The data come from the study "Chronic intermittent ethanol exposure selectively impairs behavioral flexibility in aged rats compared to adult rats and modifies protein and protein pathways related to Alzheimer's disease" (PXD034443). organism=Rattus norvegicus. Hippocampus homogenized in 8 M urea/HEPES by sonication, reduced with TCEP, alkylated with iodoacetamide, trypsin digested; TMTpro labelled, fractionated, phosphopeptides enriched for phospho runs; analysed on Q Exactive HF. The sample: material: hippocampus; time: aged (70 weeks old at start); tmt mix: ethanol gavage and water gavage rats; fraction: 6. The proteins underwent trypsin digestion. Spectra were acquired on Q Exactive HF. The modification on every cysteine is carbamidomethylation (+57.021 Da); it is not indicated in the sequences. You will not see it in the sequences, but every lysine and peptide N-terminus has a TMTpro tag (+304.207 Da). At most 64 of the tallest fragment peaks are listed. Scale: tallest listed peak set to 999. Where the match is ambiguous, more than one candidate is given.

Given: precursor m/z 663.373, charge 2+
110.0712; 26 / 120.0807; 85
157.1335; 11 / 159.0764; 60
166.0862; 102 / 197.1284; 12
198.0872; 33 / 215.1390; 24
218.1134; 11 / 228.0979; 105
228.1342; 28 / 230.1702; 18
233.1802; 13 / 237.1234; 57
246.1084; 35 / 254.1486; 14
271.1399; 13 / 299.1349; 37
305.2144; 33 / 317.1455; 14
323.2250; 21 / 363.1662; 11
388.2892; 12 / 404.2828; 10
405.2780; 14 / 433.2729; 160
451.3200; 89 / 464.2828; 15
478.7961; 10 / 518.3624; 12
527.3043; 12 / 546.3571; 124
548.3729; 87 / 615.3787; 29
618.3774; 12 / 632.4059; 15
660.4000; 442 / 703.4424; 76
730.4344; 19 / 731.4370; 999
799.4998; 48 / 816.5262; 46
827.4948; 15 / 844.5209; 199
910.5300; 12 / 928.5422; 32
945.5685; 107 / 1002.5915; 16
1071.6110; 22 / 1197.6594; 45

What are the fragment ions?
m/z 166.0862: y1 +F
m/z 237.1234: y2 +A
m/z 433.2729: b1 +Q
m/z 546.3571: b2 +L
m/z 660.4000: b3 +N
m/z 731.4370: b4 +A
m/z 844.5209: b5 +I
m/z 945.5685: b6 +T
m/z 1002.5915: b7 +G
m/z 363.1662: y4-H2O
m/z 827.4948: b5-NH3
m/z 928.5422: b6-NH3
m/z 1071.6110: b8-H2O
m/z 405.2780: a1
m/z 518.3624: a2
m/z 632.4059: a3
m/z 703.4424: a4
m/z 816.5262: a5
m/z 159.0764: internal-TG
m/z 197.1284: internal-IT-H2O
m/z 215.1390: internal-IT
m/z 228.0979: internal-TGS-H2O
m/z 228.1342: internal-LN
m/z 246.1084: internal-TGS
m/z 317.1455: internal-TGSA
m/z 120.0807: immonium F
m/z 305.2144: whole tag

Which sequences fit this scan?
1. QLNAITGSAF | 0.99

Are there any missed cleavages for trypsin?
Count: 0.

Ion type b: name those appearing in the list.
b1, b2, b3, b4, b5, b6 and b7.

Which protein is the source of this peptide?
Netrin receptor DCC (Dcc, Q63155), residues 1436 to 1445.

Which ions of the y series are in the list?
y1 and y2.